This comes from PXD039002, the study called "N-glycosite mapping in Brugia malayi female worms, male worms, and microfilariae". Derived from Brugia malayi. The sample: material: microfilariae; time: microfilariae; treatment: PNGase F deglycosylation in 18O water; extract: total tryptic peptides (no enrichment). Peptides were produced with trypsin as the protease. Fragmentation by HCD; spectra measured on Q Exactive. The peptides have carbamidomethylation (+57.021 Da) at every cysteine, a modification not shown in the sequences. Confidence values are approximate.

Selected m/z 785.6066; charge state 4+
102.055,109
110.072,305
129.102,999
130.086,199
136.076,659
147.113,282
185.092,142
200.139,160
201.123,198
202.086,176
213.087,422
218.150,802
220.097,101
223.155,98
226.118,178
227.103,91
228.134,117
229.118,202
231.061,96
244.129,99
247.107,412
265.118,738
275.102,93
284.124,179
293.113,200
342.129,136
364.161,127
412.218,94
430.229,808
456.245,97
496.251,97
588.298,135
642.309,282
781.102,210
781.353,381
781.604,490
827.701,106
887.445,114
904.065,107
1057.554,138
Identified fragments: 102.055 is a1, 110.072 is immonium H, 129.102 is y1-H2O, 130.086 is y1-NH3, 136.076 is immonium Y, 147.113 is y1, 185.092 is PD-CO internal, 200.139 is y2-H2O, 201.123 is y2-NH3, 213.087 is PD internal, 218.150 is y2, 227.103 is PE internal, 229.118 is ID internal, 231.061 is DD internal, 244.129 is DK internal, 265.118 is a2, 275.102 is b2-H2O, 284.124 is PDA internal, 293.113 is b2, 342.129 is PED internal, 364.161 is PEH internal, 412.218 is y4-H2O, 430.229 is y4, 642.309 is y6, 781.102 is precursor-H2O^4, 781.353 is precursor-NH3^4, 781.604 is precursor-NH3^4 iso1, 904.065 is b22^3
Best hit: EYIDDEDDKKPEDWDKPEHIPDPDAK 60% / something unlisted 40%